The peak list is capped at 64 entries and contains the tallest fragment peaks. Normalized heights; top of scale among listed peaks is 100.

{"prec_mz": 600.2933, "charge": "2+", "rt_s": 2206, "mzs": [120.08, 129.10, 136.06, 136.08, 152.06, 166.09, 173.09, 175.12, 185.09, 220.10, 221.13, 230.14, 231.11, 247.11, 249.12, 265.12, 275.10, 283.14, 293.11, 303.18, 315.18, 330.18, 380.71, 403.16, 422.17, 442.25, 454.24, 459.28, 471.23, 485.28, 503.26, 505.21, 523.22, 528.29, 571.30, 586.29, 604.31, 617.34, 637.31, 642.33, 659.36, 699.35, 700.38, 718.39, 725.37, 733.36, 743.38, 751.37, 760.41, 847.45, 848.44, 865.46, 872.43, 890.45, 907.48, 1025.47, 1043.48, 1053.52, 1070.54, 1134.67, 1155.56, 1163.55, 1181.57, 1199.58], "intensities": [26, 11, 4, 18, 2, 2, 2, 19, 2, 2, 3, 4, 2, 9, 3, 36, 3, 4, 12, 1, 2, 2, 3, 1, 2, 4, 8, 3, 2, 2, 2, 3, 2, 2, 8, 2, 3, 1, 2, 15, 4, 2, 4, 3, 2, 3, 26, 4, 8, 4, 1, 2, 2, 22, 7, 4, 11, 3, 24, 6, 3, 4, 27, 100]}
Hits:
1) EYFTAEQRR (secure)
Formula: C52H78N16O17
Theoretical neutral mass: 1198.5731 Da
Error: -0.9 ppm
Intensity explained: 72%
Bonds covered: 6 of 8
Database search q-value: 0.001
Protein: Plectin (PLEC, Q15149)
Protein's organism: Homo sapiens
Residues the ladder does not order: A5-E6, Q7-R8
Matched peaks: 1199.58 precursor; 265.12 a2; 120.08 immonium F; 743.38 y6-NH3; 1070.54 y8; 890.45 y7-NH3; 175.12 y1; 136.08 immonium Y; 642.33 y5-NH3; 293.11 b2; 571.30 y4-NH3; 454.24 y7++; 760.41 y6; 907.48 y7; 442.25 y3-NH3; 1025.47 b8; 659.36 y5; 275.10 b2-H2O; 459.28 y3; 1053.52 y8-NH3; 249.12 int(FT); 221.13 int(FT-CO); 380.71 y6++; 231.11 int(FT-H2O); 330.18 y5++; 422.17 b3-H2O; 173.09 int(TA); 523.22 b4-H2O

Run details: The material is from Homo sapiens. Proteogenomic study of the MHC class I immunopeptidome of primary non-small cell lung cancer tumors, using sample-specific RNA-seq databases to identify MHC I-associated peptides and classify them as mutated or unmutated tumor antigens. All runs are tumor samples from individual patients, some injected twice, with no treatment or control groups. Sample details: material: lung tumor tissue; clinical group: non-small cell lung carcinoma; extract: MHC class I immunoprecipitation (W6/32), eluted peptides. Enzyme: none (no digestion step). Which instrument? orbitrap.